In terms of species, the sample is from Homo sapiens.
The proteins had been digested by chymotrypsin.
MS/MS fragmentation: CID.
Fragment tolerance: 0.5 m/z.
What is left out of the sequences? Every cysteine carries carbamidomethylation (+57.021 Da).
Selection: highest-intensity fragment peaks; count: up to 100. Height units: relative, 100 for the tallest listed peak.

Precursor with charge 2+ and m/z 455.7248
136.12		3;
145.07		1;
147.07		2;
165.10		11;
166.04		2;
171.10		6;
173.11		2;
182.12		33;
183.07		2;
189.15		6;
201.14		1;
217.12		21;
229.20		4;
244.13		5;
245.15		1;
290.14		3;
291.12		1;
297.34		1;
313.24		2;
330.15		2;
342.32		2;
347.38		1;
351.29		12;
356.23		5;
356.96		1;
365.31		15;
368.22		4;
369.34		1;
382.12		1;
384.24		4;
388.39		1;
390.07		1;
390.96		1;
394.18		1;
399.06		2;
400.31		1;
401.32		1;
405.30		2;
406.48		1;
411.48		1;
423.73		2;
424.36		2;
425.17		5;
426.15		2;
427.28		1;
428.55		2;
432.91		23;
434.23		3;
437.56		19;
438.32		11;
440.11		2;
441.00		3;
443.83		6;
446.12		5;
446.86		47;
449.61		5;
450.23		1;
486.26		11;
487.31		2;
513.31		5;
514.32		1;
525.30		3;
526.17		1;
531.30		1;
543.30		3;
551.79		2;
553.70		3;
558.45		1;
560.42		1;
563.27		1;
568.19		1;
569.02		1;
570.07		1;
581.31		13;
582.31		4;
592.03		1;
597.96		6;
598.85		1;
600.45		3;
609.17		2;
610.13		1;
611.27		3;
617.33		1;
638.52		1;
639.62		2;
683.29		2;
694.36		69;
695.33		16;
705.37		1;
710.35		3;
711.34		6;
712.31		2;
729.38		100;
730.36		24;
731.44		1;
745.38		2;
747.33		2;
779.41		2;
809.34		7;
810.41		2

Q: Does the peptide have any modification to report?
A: No, none.

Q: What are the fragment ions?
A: y1 = 182.12, y2 = 368.22, y3 = 425.17, y4 = 581.31, y5 = 694.36, y6 = 809.34, b2 = 217.12, b3 = 330.15, b4 = 486.26, b5 = 543.30, b6 = 729.38, b6^2 = 365.31, y1-NH3 = 165.10, b5-H2O = 525.30, b6-H2O = 711.34, a2 = 189.15, prec-H2O^2 = 446.86, immonium Y = 136.12, y2 M+1 = 369.34, y3 M+1 = 426.15, b4 M+1 = 487.31, b5-H2O M+1 = 526.17, y4 M+1 = 582.31, y5 M+1 = 695.33, b6 M+1 = 730.36, y6 M+1 = 810.41

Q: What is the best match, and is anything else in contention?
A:
- TDLRGWY (confidence 0.99)

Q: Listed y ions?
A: y1, y2, y3, y4, y5 and y6.

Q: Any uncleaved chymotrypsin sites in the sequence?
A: 2 found, after L3 and W6.

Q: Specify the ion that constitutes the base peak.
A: You are looking at b6 at m/z 729.38, which corresponds to the first 6 residues (TDLRGW), charge 1+.